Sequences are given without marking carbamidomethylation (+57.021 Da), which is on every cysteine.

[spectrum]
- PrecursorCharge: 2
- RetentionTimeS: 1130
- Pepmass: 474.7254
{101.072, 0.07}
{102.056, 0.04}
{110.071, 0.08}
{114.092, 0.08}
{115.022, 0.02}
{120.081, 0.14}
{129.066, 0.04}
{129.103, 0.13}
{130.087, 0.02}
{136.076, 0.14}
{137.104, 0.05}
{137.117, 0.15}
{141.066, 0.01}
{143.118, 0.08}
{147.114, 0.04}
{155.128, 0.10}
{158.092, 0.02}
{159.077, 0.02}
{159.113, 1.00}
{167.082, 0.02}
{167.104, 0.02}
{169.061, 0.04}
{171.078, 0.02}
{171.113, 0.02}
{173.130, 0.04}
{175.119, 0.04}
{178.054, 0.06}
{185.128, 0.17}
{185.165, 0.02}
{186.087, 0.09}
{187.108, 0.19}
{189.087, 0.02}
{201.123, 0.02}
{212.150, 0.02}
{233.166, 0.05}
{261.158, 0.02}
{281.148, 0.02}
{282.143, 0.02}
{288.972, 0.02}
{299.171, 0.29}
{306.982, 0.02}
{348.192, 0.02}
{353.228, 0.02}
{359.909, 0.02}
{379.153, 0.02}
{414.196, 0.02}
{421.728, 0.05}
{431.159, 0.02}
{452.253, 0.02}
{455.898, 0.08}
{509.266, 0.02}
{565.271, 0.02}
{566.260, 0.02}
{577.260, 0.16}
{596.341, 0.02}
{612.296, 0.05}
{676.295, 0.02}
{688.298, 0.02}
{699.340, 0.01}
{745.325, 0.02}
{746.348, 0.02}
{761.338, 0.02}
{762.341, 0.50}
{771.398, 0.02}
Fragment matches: {"a2": 159.113, "y7": 762.341, "b2": 187.108, "y5": 577.260, "int. NA": 186.087, "imm. E": 102.056, "y1": 175.119, "y7-17": 745.325, "y1-17": 158.092}
Putative peptide: VSNAEEGSR, probability 65%
Neutral mass: 947.436 Da

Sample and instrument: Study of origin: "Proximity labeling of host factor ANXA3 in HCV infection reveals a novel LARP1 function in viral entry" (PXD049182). Recorded for this sample: organism: Homo sapiens; hepatitis C virus; strain: Huh7.5; material: cell lysate streptavidin pull-down; extract: biotinylated proteins, streptavidin enrichment, in-gel trypsin digest. Proteolytic enzyme: trypsin. Recorded with HCD fragmentation (instrument: Q Exactive).